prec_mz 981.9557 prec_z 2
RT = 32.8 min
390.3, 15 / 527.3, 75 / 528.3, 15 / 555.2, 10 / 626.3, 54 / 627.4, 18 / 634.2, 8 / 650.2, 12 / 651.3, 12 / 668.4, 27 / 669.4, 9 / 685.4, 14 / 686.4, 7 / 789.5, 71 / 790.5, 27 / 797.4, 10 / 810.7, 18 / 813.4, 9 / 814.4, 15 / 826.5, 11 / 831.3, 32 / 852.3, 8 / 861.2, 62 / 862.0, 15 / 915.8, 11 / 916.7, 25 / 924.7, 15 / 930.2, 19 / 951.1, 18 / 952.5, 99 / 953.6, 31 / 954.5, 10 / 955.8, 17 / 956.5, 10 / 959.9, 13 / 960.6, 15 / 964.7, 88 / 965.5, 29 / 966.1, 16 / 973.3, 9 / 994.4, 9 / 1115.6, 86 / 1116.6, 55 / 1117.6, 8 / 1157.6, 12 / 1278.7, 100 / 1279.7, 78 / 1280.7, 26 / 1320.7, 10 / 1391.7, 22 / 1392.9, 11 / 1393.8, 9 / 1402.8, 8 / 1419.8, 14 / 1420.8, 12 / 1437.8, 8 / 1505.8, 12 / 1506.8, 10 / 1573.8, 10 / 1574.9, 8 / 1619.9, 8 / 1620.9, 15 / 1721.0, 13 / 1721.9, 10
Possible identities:
1) NQTNNLYYYYVHQSR (99%)
Calculated monoisotopic mass: 1961.9020 Da
Share of listed intensity explained: 64%
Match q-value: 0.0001
From protein: Uncharacterized protein (TB927.1.1390, Q4GZ80)
Protein positions: 128-142
Species: Trypanosoma brucei
Observed mass: 1961.897 Da
Order not shown by the fragments: N1-Q2, Q13-R15
What each peak is:
390.3	y(3)
527.3	y(4)
528.3	y(4) iso1
555.2	b(5)-NH3
626.3	y(5)
627.4	y(5) iso1
668.4	b(6)-NH3
669.4	b(6)-NH3 iso1
685.4	b(6)
686.4	b(6) iso1
789.5	y(6)
790.5	y(6) iso1
852.3	y(13)-H2O++
861.2	y(13)++
952.5	y(7)
953.6	y(7) iso1
973.3	prec-H2O++
994.4	b(8)-NH3
1115.6	y(8)
1116.6	y(8) iso1
1157.6	b(9)-NH3
1278.7	y(9)
1279.7	y(9) iso1
1320.7	b(10)-NH3
1391.7	y(10)
1392.9	y(10) iso1
1505.8	y(11)
1506.8	y(11) iso1
1573.8	b(12)
1574.9	b(12) iso1
1619.9	y(12)

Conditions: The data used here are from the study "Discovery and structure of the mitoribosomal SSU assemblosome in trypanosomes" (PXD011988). Taxon: Trypanosoma brucei brucei TREU927. The sample: strain: TREU927; material: affinity-purified mitoribosomal small subunit assembly intermediate. Protease for the digest: trypsin. Instrument: LTQ Orbitrap Elite. MS2 resolution: low (0.5 m/z tolerance).